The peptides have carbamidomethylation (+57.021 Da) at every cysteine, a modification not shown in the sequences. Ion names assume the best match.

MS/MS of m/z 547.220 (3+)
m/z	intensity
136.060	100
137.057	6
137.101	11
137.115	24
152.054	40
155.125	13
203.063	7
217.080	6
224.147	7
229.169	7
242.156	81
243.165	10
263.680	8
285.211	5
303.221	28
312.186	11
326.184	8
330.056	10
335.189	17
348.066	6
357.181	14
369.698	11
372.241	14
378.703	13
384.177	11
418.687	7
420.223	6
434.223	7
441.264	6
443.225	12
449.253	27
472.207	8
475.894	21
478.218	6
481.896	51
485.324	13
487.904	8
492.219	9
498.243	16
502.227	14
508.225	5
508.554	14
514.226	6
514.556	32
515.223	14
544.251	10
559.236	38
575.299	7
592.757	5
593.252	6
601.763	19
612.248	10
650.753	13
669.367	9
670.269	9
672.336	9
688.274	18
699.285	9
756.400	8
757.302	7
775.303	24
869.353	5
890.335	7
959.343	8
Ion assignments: [(155.13, "y1"), (242.16, "y2"), (357.18, "y3"), (472.21, "y4"), (559.24, "y5"), (688.27, "y6"), (775.30, "y7"), (890.34, "y8"), (303.22, "b2"), (137.12, "y1-H2O"), (224.15, "y2-H2O"), (670.27, "y6-H2O"), (757.30, "y7-H2O"), (285.21, "b2-H2O"), (372.24, "b3-H3PO4"), (485.32, "b4-H3PO4"), (243.17, "b4-H3PO4++"), (384.18, "b6-H3PO4++"), (650.75, "b11-H3PO4++"), (514.56, "precursor-H3PO4+++")]
Rank 1: R[+10.0083]K[+8.0142]S[+79.9663]LS[+79.9663]DSESDDSK[+8.0142]
Probability: 98%
PTMs: a heavy SILAC label on R1, a heavy SILAC label on K2, phosphorylation on S3, phosphorylation on S5 and a heavy SILAC label on K13 | Explained intensity: 39% | Backbone bonds with an ion: 9 of 12 | Source protein: Chromobox protein homolog 3 (CBX3, Q13185) | Residues: 91-103

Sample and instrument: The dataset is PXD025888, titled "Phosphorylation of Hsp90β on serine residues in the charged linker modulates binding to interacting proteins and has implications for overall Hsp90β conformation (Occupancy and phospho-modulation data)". The sample material stems from Homo sapiens. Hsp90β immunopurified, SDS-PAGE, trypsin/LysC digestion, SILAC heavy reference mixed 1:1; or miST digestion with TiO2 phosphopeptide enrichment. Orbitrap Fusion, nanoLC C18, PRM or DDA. Recorded on Orbitrap Fusion.